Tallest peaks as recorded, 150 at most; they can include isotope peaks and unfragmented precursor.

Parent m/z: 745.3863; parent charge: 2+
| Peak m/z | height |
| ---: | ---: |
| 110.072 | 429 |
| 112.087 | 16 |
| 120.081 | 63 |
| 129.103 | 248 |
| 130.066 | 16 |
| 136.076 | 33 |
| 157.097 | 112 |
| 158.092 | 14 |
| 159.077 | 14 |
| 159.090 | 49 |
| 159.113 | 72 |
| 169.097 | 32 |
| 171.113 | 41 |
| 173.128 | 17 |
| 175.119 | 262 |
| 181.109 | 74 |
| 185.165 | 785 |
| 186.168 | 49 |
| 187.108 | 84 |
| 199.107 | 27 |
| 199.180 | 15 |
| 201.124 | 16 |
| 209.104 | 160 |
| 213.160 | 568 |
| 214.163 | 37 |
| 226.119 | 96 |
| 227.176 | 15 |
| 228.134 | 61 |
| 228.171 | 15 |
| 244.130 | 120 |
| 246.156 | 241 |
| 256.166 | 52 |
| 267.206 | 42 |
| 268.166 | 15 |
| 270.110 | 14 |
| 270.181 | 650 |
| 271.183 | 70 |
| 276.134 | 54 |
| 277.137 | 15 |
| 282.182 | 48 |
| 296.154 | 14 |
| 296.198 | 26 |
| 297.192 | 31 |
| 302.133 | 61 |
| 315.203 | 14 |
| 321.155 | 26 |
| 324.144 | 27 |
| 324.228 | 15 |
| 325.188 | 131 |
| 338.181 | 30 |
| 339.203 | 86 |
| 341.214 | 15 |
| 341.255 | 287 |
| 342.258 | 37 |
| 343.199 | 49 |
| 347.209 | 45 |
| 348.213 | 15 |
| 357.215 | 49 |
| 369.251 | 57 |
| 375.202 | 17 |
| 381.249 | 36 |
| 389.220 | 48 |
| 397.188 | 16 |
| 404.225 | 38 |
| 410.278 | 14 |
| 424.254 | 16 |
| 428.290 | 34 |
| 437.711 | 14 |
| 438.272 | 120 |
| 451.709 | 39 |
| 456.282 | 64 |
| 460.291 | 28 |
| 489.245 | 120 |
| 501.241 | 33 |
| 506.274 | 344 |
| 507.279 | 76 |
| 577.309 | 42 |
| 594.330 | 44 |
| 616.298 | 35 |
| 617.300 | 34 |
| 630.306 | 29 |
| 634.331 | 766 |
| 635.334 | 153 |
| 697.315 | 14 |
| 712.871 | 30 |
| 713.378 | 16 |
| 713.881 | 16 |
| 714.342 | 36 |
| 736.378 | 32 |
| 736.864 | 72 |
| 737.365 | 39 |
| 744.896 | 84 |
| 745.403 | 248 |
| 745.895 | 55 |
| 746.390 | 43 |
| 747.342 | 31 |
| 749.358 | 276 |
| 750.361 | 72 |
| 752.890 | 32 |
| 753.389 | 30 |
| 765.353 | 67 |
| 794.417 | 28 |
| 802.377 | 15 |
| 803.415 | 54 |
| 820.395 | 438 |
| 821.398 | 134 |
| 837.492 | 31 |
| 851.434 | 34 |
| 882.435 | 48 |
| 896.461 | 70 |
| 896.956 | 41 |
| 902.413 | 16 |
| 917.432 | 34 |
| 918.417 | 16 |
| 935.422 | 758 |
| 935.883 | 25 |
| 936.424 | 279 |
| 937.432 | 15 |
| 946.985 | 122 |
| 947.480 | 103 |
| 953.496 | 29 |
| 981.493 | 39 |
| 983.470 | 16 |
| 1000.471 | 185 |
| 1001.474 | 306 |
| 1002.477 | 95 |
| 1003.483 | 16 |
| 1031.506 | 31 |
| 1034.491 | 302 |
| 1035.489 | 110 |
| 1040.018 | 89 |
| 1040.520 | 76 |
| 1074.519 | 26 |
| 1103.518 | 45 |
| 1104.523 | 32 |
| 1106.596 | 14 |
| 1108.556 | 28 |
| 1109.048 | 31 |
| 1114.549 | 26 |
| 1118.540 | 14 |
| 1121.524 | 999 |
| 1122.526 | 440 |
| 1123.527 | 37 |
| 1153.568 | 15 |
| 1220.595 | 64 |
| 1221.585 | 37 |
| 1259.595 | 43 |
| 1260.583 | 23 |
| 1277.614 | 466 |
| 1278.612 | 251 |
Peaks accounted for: 1121.524 is y11 | 185.165 is a2 | 634.331 is y6 | 935.422 is y9 | 270.181 is b3 | 213.160 is b2 | 1277.614 is y13 | 1122.526 is y11 M+1 | 820.395 is y8 | 506.274 is y4 | 1034.491 is y10 | 341.255 is a4 | 936.424 is y9 M+1 | 749.358 is y7 | 175.119 is y1 | 1278.612 is y13 M+1 | 129.103 is VG-CO internal | 635.334 is y6 M+1 | 821.398 is y8 M+1 | 489.245 is y4-NH3 | 438.272 is b5-H2O | 244.130 is GVS internal | 157.097 is VG internal | 1035.489 is y10 M+1 | 226.119 is GAP internal | 187.108 is VS internal | 507.279 is y4 M+1 | 159.113 is VS-CO internal | 750.361 is y7 M+1 | 271.183 is b3 M+1 | 456.282 is b5 | 1220.595 is y12 | 302.133 is SVD internal | 369.251 is b4 | 256.166 is VGV internal | 186.168 is a2 M+1 | 343.199 is VGVS internal | 1103.518 is y11-H2O | 1259.595 is y13-H2O | 577.309 is y5 | 342.258 is a4 M+1 | 1123.527 is y11 M+2 | 214.163 is b2 M+1 | 428.290 is a5 | 136.076 is imm Y | 1104.523 is y11-H2O M+1 | 736.378 is precursor-H2O++ | 169.097 is AP internal | 338.181 is y2 | 630.306 is y13-H2O++ | 321.155 is y2-NH3 | 1260.583 is y13-NH3 | 112.087 is imm R-NH3 | 937.432 is y9 M+2 | 802.377 is y8-H2O | 158.092 is y1-NH3
Suggested sequence: LVGVSVDADGAPAYR
P(correct): 99%
Modifications: none | Error: +0.5 ppm | Share of listed intensity explained: 68% | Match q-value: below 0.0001 | Source protein: Glycine dehydrogenase (decarboxylating) (gcvP, Q0RBX3) | Residues: 367-381 | Organism: Frankia alni | Neutral mass: 1488.758 Da
Probably mixed in: IRDEEAPAVVGGSTGGSASGLFR, charge 3, m/z 745.05; its peaks: 714.342 is b6 | 794.417 is y8 | 851.434 is y9 | 882.435 is b8 | 1153.568 is y13

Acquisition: Taxon: Frankia alni ACN14a. Recorded for this sample: strain: ACN14a. Protease for the digest: trypsin. The mass spectrometer was Q Exactive.